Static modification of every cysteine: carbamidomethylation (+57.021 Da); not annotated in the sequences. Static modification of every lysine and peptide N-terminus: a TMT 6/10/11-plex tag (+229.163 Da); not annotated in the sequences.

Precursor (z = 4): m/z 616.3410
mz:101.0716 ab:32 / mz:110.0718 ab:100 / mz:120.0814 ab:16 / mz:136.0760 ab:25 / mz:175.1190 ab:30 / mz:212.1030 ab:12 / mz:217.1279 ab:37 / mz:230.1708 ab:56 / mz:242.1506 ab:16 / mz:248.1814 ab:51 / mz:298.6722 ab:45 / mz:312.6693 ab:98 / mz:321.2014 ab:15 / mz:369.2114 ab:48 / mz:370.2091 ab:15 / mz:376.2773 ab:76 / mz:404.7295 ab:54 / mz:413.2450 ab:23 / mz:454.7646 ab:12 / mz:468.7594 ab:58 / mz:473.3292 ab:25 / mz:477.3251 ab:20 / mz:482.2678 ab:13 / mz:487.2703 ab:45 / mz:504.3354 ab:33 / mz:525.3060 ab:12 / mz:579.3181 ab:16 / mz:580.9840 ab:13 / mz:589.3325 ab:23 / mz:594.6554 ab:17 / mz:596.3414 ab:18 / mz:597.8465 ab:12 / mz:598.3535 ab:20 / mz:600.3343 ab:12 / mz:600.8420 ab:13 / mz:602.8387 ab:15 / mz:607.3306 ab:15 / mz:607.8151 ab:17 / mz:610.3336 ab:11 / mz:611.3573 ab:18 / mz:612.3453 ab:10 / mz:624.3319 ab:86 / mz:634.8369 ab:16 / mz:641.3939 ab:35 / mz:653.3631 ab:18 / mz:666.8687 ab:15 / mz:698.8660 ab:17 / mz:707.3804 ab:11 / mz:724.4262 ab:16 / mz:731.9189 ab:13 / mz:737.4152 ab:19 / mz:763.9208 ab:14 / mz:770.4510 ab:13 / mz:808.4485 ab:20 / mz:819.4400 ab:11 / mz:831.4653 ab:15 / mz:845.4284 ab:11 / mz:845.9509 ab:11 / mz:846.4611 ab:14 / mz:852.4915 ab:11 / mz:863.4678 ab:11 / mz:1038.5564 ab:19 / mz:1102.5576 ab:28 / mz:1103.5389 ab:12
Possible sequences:
1. EQHLAQLQQLQQM[+15.9949]HQK - near certain
Mods: oxidation on M13
Elemental formula: C100[13C]8H178N30[15N]2O31S
Monoisotopic mass: 2461.3266 Da
Protein match: YLP motif-containing protein 1 (Ylpm1, P0CB49)
Location: 56-71
Organism: Rattus norvegicus
Precursor neutral mass: 2461.335 Da
Peaks accounted for:
mz:101.0716 ab:32 [immonium Q] / mz:110.0718 ab:100 [immonium H] / mz:120.0814 ab:16 [unassigned] / mz:136.0760 ab:25 [unassigned] / mz:175.1190 ab:30 [unassigned] / mz:212.1030 ab:12 [unassigned] / mz:217.1279 ab:37 [unassigned] / mz:230.1708 ab:56 [whole tag] / mz:242.1506 ab:16 [int(QL)] / mz:248.1814 ab:51 [unassigned] / mz:298.6722 ab:45 [unassigned] / mz:312.6693 ab:98 [b3²⁺] / mz:321.2014 ab:15 [y3²⁺] / mz:369.2114 ab:48 [b4²⁺] / mz:370.2091 ab:15 [int(QLQ)] / mz:376.2773 ab:76 [y1] / mz:404.7295 ab:54 [b5²⁺] / mz:413.2450 ab:23 [unassigned] / mz:454.7646 ab:12 [unassigned] / mz:468.7594 ab:58 [b6²⁺] / mz:473.3292 ab:25 [unassigned] / mz:477.3251 ab:20 [unassigned] / mz:482.2678 ab:13 [unassigned] / mz:487.2703 ab:45 [b2] / mz:504.3354 ab:33 [y2] / mz:525.3060 ab:12 [b7²⁺] / mz:579.3181 ab:16 [y7²⁺] / mz:580.9840 ab:13 [unassigned] / mz:589.3325 ab:23 [b8²⁺] / mz:594.6554 ab:17 [unassigned] / mz:596.3414 ab:18 [a3] / mz:597.8465 ab:12 [unassigned] / mz:598.3535 ab:20 [unassigned] / mz:600.3343 ab:12 [unassigned] / mz:600.8420 ab:13 [unassigned] / mz:602.8387 ab:15 [unassigned] / mz:607.3306 ab:15 [unassigned] / mz:607.8151 ab:17 [unassigned] / mz:610.3336 ab:11 [unassigned] / mz:611.3573 ab:18 [unassigned] / mz:612.3453 ab:10 [unassigned] / mz:624.3319 ab:86 [b3] / mz:634.8369 ab:16 [y8-NH3²⁺] / mz:641.3939 ab:35 [y3] / mz:653.3631 ab:18 [b9²⁺] / mz:666.8687 ab:15 [unassigned] / mz:698.8660 ab:17 [y9-NH3²⁺] / mz:707.3804 ab:11 [y9²⁺] / mz:724.4262 ab:16 [unassigned] / mz:731.9189 ab:13 [y10-CH4SO²⁺] / mz:737.4152 ab:19 [b4] / mz:763.9208 ab:14 [y10²⁺] / mz:770.4510 ab:13 [unassigned] / mz:808.4485 ab:20 [b5] / mz:819.4400 ab:11 [y11-NH3²⁺] / mz:831.4653 ab:15 [y12-CH4SO²⁺] / mz:845.4284 ab:11 [unassigned] / mz:845.9509 ab:11 [unassigned] / mz:846.4611 ab:14 [unassigned] / mz:852.4915 ab:11 [y5-CH4SO] / mz:863.4678 ab:11 [y12²⁺] / mz:1038.5564 ab:19 [unassigned] / mz:1102.5576 ab:28 [unassigned] / mz:1103.5389 ab:12 [unassigned]

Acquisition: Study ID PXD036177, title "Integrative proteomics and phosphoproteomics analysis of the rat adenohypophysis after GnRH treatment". The sample is from Rattus norvegicus. The sample: material: adenohypophysis; multiplexed conditions: negative control and GnRH (gonadorelin) treated. enzyme=trypsin. The instrument was Q Exactive HF, and the fragmentation method was HCD.